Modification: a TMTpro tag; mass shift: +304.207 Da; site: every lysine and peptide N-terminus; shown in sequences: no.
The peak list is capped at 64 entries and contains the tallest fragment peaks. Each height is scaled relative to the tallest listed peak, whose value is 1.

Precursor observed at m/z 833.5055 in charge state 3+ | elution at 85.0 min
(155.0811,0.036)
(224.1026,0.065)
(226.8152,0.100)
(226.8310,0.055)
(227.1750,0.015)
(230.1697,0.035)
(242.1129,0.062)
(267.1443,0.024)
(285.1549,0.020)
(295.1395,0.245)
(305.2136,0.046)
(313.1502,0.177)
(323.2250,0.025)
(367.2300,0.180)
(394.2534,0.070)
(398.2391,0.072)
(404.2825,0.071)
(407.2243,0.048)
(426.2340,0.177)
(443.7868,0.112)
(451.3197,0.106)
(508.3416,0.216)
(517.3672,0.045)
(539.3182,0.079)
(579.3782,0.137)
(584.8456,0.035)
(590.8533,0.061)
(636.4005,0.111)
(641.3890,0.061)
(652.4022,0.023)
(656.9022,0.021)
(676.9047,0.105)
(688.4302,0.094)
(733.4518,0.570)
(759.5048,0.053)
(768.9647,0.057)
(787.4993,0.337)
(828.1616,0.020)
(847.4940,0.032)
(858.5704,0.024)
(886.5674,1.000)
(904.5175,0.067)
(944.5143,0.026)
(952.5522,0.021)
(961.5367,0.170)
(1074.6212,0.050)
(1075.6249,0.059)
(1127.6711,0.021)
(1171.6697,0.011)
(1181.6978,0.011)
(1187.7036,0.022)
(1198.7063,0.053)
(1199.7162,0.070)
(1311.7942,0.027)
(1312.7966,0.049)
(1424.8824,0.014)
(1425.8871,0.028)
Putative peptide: VLGGGVVPGSAILIGGNPGAGK
Match confidence: firm
Formula: C100[13C]14H194N26[15N]4O31
Bonds covered: 17 of 21
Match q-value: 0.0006
Precursor neutral mass: 2497.495 Da
Order not shown by the fragments: P8-S10
Assignments:
(155.0811,0.036) int(PG)
(224.1026,0.065) int(PGS-H2O)
(226.8152,0.100) n/a
(226.8310,0.055) n/a
(227.1750,0.015) int(IL)
(230.1697,0.035) n/a
(242.1129,0.062) int(PGS)
(267.1443,0.024) n/a
(285.1549,0.020) int(LGGG)
(295.1395,0.245) n/a
(305.2136,0.046) whole tag
(313.1502,0.177) int(PGSA)
(323.2250,0.025) n/a
(367.2300,0.180) y5++
(394.2534,0.070) n/a
(398.2391,0.072) n/a
(404.2825,0.071) b1+
(407.2243,0.048) n/a
(426.2340,0.177) int(PGSAI)
(443.7868,0.112) n/a
(451.3197,0.106) y1+
(508.3416,0.216) y2+
(517.3672,0.045) b2+
(539.3182,0.079) int(PGSAIL)
(579.3782,0.137) y3+
(584.8456,0.035) n/a
(590.8533,0.061) n/a
(636.4005,0.111) y4+
(641.3890,0.061) n/a
(652.4022,0.023) n/a
(656.9022,0.021) n/a
(676.9047,0.105) n/a
(688.4302,0.094) b5+
(733.4518,0.570) y5+
(759.5048,0.053) a6+
(768.9647,0.057) n/a
(787.4993,0.337) b6+
(828.1616,0.020) n/a
(847.4940,0.032) y6+
(858.5704,0.024) a7+
(886.5674,1.000) b7+
(904.5175,0.067) y7+
(944.5143,0.026) y8-NH3+
(952.5522,0.021) n/a
(961.5367,0.170) y8+
(1074.6212,0.050) y9+
(1075.6249,0.059) y9+ isotope
(1127.6711,0.021) b10+
(1171.6697,0.011) n/a
(1181.6978,0.011) n/a
(1187.7036,0.022) y10+
(1198.7063,0.053) b11+
(1199.7162,0.070) b11+ isotope
(1311.7942,0.027) b12+
(1312.7966,0.049) n/a
(1424.8824,0.014) b13+
(1425.8871,0.028) n/a

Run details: Digested with trypsin. Acquisition instrument: Orbitrap Fusion Lumos.